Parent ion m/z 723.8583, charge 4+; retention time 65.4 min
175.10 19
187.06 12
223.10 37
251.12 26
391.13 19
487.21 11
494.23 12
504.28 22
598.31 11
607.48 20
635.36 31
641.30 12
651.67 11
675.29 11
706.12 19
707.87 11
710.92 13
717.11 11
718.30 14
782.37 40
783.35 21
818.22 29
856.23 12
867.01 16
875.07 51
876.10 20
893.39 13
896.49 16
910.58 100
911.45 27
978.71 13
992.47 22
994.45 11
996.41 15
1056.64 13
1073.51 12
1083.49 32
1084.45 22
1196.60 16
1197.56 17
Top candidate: (+27.99)-KRQEAPPHIFSISDNAYQFMLTDR, probability 0.55; K(+27.99)RQEAPPHIFSISDNAYQFMLTDR, probability 0.15; other, probability 0.30
The peaks do not settle the modification site.
Precursor neutral mass: 2891.404 Da
Peak assignments, assuming the first: 175.10: y(1); 391.13: y(3); 504.28: y(4); 635.36: y(5); 782.37: y(6); 1073.51: y(8); 641.30: b(5); 717.11: b(12)++; 875.07: b(15)++; 607.48: b(16)+++; 992.47: b(17)++; 893.39: y(7)-NH3; 707.87: b(12)-H2O++; 487.21: y(4)-NH3 or b(8)++; 818.22: b(14)++ or y(21)+++; 910.58: b(16)++ or y(7); 783.35: y(6) iso1

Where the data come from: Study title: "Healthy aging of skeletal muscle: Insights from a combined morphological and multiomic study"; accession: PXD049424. Organism(s): Homo sapiens. Sample details: material: skeletal muscle biopsy; clinical group: healthy (no neuromuscular disorder); extract: whole tissue protein lysate, tryptic digest. Enzymatic digestion was performed using trypsin. Note that the data were acquired on Orbitrap Fusion Lumos with HCD fragmentation. MS2 resolution: low (0.5 m/z tolerance).